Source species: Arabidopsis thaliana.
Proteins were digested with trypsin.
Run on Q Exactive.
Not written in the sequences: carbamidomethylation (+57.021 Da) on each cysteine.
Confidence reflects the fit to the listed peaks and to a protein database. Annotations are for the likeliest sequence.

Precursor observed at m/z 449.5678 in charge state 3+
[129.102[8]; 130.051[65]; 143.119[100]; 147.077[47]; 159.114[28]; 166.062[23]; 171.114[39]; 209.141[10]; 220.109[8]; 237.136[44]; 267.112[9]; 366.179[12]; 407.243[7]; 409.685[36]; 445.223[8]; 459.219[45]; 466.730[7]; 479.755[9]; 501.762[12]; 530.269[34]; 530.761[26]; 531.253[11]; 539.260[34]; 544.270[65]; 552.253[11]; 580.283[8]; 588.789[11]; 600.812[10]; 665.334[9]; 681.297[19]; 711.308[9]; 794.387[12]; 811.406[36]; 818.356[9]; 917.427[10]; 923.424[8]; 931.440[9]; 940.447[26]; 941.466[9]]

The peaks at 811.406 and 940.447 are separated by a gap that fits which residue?
Measured gap 129.041 versus residue mass 129.043: a match to glutamate (E).

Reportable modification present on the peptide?
Nope.

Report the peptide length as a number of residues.
Peptide length = 11 residues.

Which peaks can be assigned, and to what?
[(130.051, "y(1)-NH3"), (143.119, "a(2)"), (147.077, "y(1)"), (171.114, "b(2)"), (209.141, "int. VH-CO"), (237.136, "int. VH"), (267.112, "int. HE"), (366.179, "int. VHE"), (407.243, "b(4)"), (479.755, "b(8)²⁺"), (539.260, "y(8)²⁺"), (544.270, "b(9)²⁺"), (552.253, "int. EHRE"), (580.283, "y(9)-NH3²⁺"), (588.789, "y(9)²⁺"), (600.812, "b(10)²⁺"), (794.387, "y(6)-NH3"), (811.406, "y(6)"), (923.424, "y(7)-NH3"), (940.447, "y(7)"), (941.466, "b(8)-NH3")]

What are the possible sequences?
AVVHEHREELQ
Chance of being right: 99%